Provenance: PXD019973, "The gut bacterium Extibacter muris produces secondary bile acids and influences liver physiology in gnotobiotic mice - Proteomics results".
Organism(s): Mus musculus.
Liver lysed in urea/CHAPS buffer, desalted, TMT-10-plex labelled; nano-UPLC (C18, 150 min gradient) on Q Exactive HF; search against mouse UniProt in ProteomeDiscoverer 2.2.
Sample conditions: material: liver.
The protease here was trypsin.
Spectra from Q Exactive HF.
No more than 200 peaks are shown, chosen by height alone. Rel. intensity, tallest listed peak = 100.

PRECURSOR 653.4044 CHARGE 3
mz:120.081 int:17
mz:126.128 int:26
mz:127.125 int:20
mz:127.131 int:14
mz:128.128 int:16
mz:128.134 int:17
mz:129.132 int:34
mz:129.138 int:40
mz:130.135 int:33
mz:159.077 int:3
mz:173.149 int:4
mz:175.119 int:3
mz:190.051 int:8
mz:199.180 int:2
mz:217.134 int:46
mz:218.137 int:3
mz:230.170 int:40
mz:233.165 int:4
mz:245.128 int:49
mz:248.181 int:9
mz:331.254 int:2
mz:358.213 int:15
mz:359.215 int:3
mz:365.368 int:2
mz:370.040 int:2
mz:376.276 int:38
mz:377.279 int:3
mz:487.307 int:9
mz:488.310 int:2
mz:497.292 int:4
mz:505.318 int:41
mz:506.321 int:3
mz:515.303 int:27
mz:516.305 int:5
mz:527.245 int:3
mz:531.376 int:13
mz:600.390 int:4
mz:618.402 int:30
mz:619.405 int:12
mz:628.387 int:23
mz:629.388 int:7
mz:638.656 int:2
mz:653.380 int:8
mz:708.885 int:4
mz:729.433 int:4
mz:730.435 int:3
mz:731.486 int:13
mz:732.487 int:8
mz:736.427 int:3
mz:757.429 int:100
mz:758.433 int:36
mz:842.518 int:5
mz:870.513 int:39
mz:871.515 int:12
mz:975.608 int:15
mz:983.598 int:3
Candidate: (tmt)-PSTIELIPFIIEK(tmt)
How sure: firm
Modified residues: a TMT 6/10/11-plex tag on the N-terminus and a TMT 6/10/11-plex tag on K13; Calculated mass: 1957.1905 Da; Explained intensity: 92%; Bonds covered: 9 of 12; From protein: 2-hydroxyacyl-CoA lyase 1 (Hacl1, Q9QXE0); Residues: 144-156; Precursor neutral mass: 1957.191 Da; Order taken from the database: P1-T3, P8-F9
Marked peaks: F immonium 120.081; reporter ion 126.128; reporter ion 127.125; reporter ion 127.131; reporter ion 128.128; reporter ion 128.134; reporter ion 129.132; reporter ion 129.138; reporter ion 130.135; PF-CO internal 217.134; PF-CO internal iso1 218.137; tag ion 230.170; PF internal 245.128; IPF internal 358.213; IPF internal iso1 359.215; y1 376.276; y1 iso1 377.279; a3 487.307; a3 iso1 488.310; b3-H2O 497.292; y2 505.318; y2 iso1 506.321; b3 515.303; b3 iso1 516.305; y3-H2O 600.390; y3 618.402; y3 iso1 619.405; b4 628.387; b4 iso1 629.388; a5 729.433; a5 iso1 730.435; y4 731.486; y4 iso1 732.487; b5 757.429; b5 iso1 758.433; a6 842.518; b6 870.513; b6 iso1 871.515; y6 975.608; b7 983.598